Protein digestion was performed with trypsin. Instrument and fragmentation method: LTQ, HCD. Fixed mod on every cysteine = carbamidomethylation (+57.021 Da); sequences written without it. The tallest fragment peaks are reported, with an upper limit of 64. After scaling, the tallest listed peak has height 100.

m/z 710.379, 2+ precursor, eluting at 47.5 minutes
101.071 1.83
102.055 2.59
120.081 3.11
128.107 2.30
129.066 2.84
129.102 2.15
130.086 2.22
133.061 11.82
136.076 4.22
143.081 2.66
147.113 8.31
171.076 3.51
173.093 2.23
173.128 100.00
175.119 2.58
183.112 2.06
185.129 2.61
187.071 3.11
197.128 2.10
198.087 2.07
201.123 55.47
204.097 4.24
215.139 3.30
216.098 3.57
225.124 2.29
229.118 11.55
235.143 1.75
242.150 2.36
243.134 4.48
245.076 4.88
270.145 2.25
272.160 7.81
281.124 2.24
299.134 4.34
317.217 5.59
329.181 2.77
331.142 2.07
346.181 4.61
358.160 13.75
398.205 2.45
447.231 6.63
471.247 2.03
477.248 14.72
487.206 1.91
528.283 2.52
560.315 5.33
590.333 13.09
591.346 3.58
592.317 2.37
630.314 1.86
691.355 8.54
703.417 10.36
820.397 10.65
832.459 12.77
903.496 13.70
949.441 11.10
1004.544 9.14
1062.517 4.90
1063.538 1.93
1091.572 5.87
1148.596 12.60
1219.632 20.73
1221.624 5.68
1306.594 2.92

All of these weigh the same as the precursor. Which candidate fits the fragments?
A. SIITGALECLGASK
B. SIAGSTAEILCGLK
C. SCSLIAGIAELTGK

Candidate B: SIAGSTAEILCGLK.

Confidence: firm, 99%
Peaks accounted for: AG-CO internal 101.07, imm(E) 102.06, AG internal 129.07, y(1)-H2O 129.10, y(1)-NH3 130.09, y(1) 147.11, TA internal 173.09, a(2) 173.13, b(2)-H2O 183.11, IA internal 185.13, AGS-H2O internal 198.09, b(2) 201.12, EI-CO internal 215.14, AGS internal 216.10, EI-H2O internal 225.12, IAG internal 242.15, EI internal 243.13, b(3) 272.16, y(3) 317.22, b(4) 329.18, LCG internal 331.14, b(5)-H2O 398.21, y(4) 477.25, y(5) 590.33, y(6) 703.42, y(7) 832.46, y(8) 903.50, y(9) 1004.54, y(10) 1091.57, y(11) 1148.60, y(12) 1219.63
Apparently also in the isolation window: IDELEEMLTGNR, 2+, precursor 710.35. Ions: y(1) 175.12, b(2) 229.12, y(3) 346.18, b(3) 358.16, y(4) 447.23, b(4) 471.25, y(5) 560.32, y(6) 691.36, y(7) 820.40, y(8) 949.44, y(9) 1062.52, y(11) 1306.59